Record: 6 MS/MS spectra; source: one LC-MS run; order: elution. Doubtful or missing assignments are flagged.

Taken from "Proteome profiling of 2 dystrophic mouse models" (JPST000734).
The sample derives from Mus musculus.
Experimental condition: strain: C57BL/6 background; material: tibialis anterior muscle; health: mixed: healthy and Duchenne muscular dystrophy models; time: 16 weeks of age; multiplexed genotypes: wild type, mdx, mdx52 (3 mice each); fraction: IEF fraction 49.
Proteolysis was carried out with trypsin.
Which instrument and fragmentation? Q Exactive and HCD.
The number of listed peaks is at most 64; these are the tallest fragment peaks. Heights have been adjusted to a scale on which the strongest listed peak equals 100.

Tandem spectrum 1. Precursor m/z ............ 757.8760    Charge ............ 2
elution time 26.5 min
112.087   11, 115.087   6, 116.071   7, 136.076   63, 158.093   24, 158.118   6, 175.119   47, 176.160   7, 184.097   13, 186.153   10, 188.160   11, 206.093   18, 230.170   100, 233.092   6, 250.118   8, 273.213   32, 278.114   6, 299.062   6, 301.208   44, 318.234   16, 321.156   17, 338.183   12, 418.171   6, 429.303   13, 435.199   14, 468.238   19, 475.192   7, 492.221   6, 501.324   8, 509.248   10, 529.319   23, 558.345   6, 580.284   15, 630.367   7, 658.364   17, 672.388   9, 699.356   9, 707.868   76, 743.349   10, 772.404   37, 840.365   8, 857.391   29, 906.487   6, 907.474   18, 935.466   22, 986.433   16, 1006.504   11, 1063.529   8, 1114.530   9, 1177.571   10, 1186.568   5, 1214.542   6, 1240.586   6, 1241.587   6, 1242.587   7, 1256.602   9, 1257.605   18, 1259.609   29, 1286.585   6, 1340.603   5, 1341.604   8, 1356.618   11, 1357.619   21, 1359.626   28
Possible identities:
#1 [TMT6plex]-AK[Succinyl]ENYAGNYR | strong
Bonds covered: 9 of 9 | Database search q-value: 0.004 | Precursor neutral mass: 1513.737 Da
Marked peaks:
imm R-NH3: 112.09
imm Y: 136.08
y1-NH3: 158.09
y1: 175.12
whole tag: 230.17
internal NY-CO: 250.12
a1: 273.21
internal NY: 278.11
b1: 301.21
y2-NH3: 321.16
y2: 338.18
y3-NH3: 435.20
b5²⁺: 468.24
y4-NH3: 492.22
a2: 501.32
y4: 509.25
b2: 529.32
y5: 580.28
a3: 630.37
b3: 658.36
y6: 743.35
b4: 772.40
y7-NH3: 840.37
y7: 857.39
a5: 907.47
b5: 935.47
y8: 986.43
b6: 1006.50
b7: 1063.53
b8: 1177.57
y9: 1214.54

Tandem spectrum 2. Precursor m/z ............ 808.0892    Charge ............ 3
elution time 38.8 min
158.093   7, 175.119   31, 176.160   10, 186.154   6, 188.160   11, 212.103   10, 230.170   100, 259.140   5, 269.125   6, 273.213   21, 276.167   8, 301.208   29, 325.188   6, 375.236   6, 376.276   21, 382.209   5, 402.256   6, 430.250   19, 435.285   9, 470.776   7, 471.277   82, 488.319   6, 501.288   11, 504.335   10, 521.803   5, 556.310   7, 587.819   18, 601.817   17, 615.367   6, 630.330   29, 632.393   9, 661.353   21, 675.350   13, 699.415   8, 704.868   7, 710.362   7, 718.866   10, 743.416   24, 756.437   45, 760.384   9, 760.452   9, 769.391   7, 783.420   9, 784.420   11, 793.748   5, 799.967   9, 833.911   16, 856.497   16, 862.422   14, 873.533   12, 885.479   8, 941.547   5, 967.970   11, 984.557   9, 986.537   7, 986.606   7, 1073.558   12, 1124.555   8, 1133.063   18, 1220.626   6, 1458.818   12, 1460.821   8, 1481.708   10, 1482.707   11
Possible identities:
#1 [TMT6plex]-AAD[Dehydrated]K[TMT6plex]DTC[Carbamidomethyl]FSTEGPNLVTR | weak
#2 [TMT6plex]-AADK[TMT6plex]D[Dehydrated]TC[Carbamidomethyl]FSTEGPNLVTR | weak
Too few site-determining ions to place the modification firmly.
Precursor neutral mass: 2421.246 Da
Marked peaks under the best match:
y1-NH3: 158.09
y1: 175.12
internal PN: 212.10
whole tag: 230.17
y2-NH3: 259.14
internal GPN: 269.13
a1: 273.21
y2: 276.17
b1: 301.21
internal PNL: 325.19
y3: 375.24
internal GPNL: 382.21
b5²⁺: 471.28
y4: 488.32
b6²⁺: 521.80
b7²⁺: 601.82
b8²⁺: 675.35
y6: 699.42
b9²⁺: 718.87
y7: 756.44
b10-H2O²⁺: 760.38
b10²⁺: 769.39
b11²⁺: 833.91
b12²⁺: 862.42
y8: 885.48
b5: 941.55
b14²⁺: 967.97
y9: 986.54
y10: 1073.56
y11: 1220.63
y13: 1481.71
y13 13C: 1482.71

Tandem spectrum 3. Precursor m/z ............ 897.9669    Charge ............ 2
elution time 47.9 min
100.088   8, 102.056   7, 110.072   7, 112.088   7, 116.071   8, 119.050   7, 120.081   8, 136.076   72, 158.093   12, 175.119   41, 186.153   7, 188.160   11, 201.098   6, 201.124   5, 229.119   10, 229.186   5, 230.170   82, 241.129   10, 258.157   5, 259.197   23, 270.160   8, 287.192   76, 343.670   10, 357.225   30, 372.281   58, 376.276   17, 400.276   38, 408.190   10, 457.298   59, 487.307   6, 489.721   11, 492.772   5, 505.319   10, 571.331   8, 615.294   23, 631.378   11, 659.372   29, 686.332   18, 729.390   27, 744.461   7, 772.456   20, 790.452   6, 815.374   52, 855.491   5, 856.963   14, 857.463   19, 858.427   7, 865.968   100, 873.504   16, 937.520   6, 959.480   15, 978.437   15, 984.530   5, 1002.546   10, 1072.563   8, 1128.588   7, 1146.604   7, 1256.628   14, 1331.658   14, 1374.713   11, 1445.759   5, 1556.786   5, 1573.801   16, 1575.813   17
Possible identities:
#1 [TMT6plex]-GIGW[Oxidation]LTEGSVEVM[Oxidation]R | strong
Bonds covered: 10 of 13 | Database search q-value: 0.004 | Precursor neutral mass: 1793.919 Da
Marked peaks:
imm E: 102.06
imm R-NH3: 112.09
y1-NH3: 158.09
y1: 175.12
whole tag: 230.17
y2-CH4SO: 258.16
a1: 259.20
b1: 287.19
y3-CH4SO: 357.23
a2: 372.28
b2: 400.28
b3: 457.30
a4: 631.38
b4: 659.37
y7-CH4SO: 729.39
a5: 744.46
b5: 772.46
b6-H2O: 855.49
y8-CH4SO: 858.43
parent-CH4SO²⁺: 865.97
b6: 873.50
y9-CH4SO: 959.48
b7-H2O: 984.53
b7: 1002.55
y10-CH4SO: 1072.56
b9-H2O: 1128.59
b9: 1146.60
y12-CH4SO: 1331.66
b11: 1374.71

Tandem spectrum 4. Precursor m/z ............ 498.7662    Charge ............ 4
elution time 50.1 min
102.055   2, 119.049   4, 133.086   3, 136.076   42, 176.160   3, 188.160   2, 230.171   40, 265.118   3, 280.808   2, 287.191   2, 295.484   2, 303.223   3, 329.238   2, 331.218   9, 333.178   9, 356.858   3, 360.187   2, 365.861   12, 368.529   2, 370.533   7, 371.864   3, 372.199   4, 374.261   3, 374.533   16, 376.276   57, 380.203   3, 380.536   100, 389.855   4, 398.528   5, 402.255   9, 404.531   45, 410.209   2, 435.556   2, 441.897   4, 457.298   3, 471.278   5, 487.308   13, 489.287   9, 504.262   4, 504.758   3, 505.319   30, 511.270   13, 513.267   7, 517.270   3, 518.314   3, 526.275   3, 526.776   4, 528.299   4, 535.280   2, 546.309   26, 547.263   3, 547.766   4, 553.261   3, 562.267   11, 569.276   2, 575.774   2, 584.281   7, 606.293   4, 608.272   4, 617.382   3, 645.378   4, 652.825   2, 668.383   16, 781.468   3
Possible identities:
#1 [TMT6plex]-TASGVTQLADIYEK[TMT6plex] and a calcium ion in place of two protons (+37.947 Da), position not fixed by the fragments | strong
Precursor neutral mass: 1991.036 Da
Marked peaks:
imm E: 102.06
imm Y: 136.08
whole tag: 230.17
a1: 303.22
b1: 331.22
a2: 374.26
y1: 376.28
b2: 402.26
b3-H2O: 471.28
y2-H2O: 487.31
b3: 489.29
y2: 505.32
a4: 518.31
b4-H2O: 528.30
b4: 546.31
a5: 617.38
b5: 645.38
y3: 668.38
y4: 781.47

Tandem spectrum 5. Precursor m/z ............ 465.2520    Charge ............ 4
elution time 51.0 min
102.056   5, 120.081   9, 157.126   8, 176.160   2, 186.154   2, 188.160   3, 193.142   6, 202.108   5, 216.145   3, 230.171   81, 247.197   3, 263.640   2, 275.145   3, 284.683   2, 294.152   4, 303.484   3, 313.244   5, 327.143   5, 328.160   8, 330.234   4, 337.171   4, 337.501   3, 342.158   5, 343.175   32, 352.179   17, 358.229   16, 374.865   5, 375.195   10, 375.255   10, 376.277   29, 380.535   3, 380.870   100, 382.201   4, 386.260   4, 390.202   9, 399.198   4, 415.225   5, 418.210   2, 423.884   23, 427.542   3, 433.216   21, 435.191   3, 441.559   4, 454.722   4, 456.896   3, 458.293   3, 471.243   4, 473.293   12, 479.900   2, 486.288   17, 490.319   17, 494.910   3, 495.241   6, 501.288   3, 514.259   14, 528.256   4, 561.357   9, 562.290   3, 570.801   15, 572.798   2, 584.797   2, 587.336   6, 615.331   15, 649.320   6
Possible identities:
#1 [TMT6plex]-QQEVVGFLEANK[TMT6plex] + a calcium ion in place of two protons (+37.947 Da) (site open) | strong
Precursor neutral mass: 1856.979 Da
Marked peaks:
imm E: 102.06
imm F: 120.08
whole tag: 230.17
a1: 330.23
b1: 358.23
y1: 376.28
a2: 458.29
y2-NH3: 473.29
b2: 486.29
y2: 490.32
y7-H2O²⁺: 514.26
y3: 561.36
y8²⁺: 572.80
a3: 587.34
b3: 615.33

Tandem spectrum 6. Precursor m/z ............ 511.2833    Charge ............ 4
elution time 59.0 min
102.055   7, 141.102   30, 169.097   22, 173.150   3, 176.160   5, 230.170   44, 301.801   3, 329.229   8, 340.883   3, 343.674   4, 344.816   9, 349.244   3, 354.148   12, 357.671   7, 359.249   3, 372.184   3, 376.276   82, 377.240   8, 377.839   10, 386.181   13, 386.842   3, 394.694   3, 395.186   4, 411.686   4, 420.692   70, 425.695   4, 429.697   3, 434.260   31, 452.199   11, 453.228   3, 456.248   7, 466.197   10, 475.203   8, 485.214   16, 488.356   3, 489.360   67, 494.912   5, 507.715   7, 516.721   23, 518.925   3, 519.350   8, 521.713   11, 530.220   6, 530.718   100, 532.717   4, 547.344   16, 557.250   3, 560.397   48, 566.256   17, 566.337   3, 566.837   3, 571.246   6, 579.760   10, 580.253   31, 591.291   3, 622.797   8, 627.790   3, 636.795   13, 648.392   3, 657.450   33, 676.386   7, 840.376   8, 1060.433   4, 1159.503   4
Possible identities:
#1 [TMT6plex]-FGLEGC[Carbamidomethyl]EVLIPALK[TMT6plex] with a calcium ion in place of two protons (+37.947 Da) (unlocalised) | strong
Precursor neutral mass: 2041.104 Da
Marked peaks:
imm E: 102.06
whole tag: 230.17
y4²⁺: 329.23
a1: 349.24
y1-NH3: 359.25
y1: 376.28
b1: 377.24
b2: 434.26
y2: 489.36
a3: 519.35
b3: 547.34
y3: 560.40
y4: 657.45
b7: 1060.43
b8: 1159.50